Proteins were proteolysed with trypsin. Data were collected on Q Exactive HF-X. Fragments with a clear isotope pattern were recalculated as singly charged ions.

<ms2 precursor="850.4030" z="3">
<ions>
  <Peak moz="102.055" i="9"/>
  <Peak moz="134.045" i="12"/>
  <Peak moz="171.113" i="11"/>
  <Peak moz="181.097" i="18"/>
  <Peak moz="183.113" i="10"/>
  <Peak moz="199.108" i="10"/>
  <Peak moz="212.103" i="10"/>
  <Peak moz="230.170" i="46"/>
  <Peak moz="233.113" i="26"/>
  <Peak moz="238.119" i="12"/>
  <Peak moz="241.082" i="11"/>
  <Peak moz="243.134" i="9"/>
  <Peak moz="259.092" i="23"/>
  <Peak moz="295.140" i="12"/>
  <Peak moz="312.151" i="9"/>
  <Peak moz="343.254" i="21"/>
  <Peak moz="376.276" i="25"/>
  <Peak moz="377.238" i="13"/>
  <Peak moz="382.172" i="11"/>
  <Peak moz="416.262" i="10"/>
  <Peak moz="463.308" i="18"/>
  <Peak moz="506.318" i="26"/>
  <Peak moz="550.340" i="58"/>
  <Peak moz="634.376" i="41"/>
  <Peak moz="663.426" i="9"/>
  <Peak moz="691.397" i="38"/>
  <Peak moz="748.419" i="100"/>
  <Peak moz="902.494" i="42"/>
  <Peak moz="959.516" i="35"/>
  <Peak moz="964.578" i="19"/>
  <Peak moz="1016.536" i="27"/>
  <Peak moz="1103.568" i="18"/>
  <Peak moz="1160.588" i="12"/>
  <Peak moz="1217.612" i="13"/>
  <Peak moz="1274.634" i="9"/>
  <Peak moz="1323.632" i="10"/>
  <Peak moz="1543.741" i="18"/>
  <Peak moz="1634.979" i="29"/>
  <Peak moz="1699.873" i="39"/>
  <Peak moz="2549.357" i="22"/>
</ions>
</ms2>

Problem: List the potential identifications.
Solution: [+229.1629]-LYQGGPGGGSGGGGSGASGGPTIEEVD
Estimated probability: 99%
Not ruled out: none found

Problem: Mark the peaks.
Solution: 748.419 b5, 230.170 cleaved tag, 902.494 b7, 634.376 b3, 691.397 b4, 959.516 b8, 1016.536 b9, 506.318 b2, 233.113 y2, 259.092 int EE, 343.254 b1, 1103.568 b10, 181.097 int PT-H2O, 1217.612 b12, 1160.588 b11, 134.045 y1, 241.082 int EE-H2O, 171.113 int PT-CO, 199.108 int PT, 212.103 int GGP, 243.134 int IE, 1274.634 b13, 102.055 imm(E)

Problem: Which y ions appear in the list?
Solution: y1 and y2.

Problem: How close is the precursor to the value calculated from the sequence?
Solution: The calculated m/z equals 850.4033; accordingly, the error equals -0.3 ppm.

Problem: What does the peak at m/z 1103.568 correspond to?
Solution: The peak at m/z 1103.568 is the ion b10, which here means the first 10 residues (LYQGGPGGGS), charge 1+.